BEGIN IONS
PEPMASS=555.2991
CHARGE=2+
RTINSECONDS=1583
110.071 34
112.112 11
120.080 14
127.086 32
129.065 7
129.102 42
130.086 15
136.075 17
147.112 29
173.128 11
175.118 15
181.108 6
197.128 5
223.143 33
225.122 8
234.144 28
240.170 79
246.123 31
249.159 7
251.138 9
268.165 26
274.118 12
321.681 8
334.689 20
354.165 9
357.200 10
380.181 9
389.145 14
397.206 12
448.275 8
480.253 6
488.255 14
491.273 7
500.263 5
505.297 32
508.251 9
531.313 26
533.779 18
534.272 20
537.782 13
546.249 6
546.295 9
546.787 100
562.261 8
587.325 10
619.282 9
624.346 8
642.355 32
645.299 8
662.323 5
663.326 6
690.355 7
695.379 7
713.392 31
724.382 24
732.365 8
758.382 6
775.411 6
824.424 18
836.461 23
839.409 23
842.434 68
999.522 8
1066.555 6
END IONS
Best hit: (+26)-QLEAHGLTSK
Confidence in the match: tentative
Observed mass: 1108.584 Da
What each peak is:
110.071 → imm. H
127.086 → a1
129.102 → y1-H2O
130.086 → y1-NH3
147.112 → y1
234.144 → y2
240.170 → a2
251.138 → b2-NH3
268.165 → b2
321.681 → y6++
357.200 → y7++
380.181 → b3-NH3
397.206 → b3
448.275 → y4
505.297 → y5
546.295 → p-H2O++
546.787 → p-NH3++
624.346 → y6-H2O
642.355 → y6
645.299 → b6-NH3
662.323 → b6
695.379 → y7-H2O
713.392 → y7
758.382 → b7-NH3
775.411 → b7
824.424 → y8-H2O
842.434 → y8

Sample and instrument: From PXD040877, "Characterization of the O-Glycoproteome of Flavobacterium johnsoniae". Sampled organism(s): Flavobacterium johnsoniae UW101. Sample details: strain: UW101; extract: SDS-PAGE gel bands, trypsin digest. Proteins were digested with trypsin. The instrument used was Orbitrap Fusion Lumos.